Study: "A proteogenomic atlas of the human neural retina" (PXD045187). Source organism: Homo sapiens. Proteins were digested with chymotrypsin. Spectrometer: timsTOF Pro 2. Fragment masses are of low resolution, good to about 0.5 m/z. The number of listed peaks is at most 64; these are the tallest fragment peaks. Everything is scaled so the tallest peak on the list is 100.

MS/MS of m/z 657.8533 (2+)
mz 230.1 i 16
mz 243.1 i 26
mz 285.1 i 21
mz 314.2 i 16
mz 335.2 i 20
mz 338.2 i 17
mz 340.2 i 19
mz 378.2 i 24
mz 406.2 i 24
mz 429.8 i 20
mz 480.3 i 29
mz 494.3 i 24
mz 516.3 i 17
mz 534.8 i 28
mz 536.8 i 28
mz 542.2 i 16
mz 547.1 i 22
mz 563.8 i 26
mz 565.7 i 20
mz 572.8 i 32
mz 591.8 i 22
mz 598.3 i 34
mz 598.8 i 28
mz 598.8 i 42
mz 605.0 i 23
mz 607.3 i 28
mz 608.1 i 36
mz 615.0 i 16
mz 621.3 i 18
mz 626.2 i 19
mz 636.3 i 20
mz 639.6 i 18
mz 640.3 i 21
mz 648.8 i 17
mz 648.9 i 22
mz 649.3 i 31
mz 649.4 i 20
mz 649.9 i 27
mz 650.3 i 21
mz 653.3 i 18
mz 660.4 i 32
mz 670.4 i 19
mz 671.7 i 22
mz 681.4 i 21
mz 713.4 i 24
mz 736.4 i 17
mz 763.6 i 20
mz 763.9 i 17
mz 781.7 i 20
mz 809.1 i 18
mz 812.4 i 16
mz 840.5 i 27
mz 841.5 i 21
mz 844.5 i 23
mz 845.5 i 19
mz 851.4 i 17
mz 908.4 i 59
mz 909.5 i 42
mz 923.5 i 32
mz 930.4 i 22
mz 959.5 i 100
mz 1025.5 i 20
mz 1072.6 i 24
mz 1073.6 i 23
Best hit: GNAIDGKGPIGSKT
Assignment confidence: confident, 99%
Lower-ranked matches: none found
Chemical formula: C55H95N17O20
Calculated monoisotopic mass: 1313.6939 Da
Share of listed intensity explained: 25%
Bonds covered: 7 of 13
From protein: ATP synthase F(1) complex subunit alpha, mitochondrial (ATP5F1A, P25705)
Residues: 155-168
Species: Homo sapiens
Measured neutral mass: 1313.692 Da
Peptide ends: one end was not made by the enzyme
Residues the ladder does not order: G1-A3, G6-G8, P9-I10, S12-K13
Assignments:
230.1 y_2-H2O
243.1 b_3
335.2 y_3
338.2 b_4-H2O
480.3 y_10++
536.8 y_11++
598.3 b_13++
649.3 precursor-H2O++
713.4 b_8
844.5 y_9
923.5 b_10
959.5 y_10
1072.6 y_11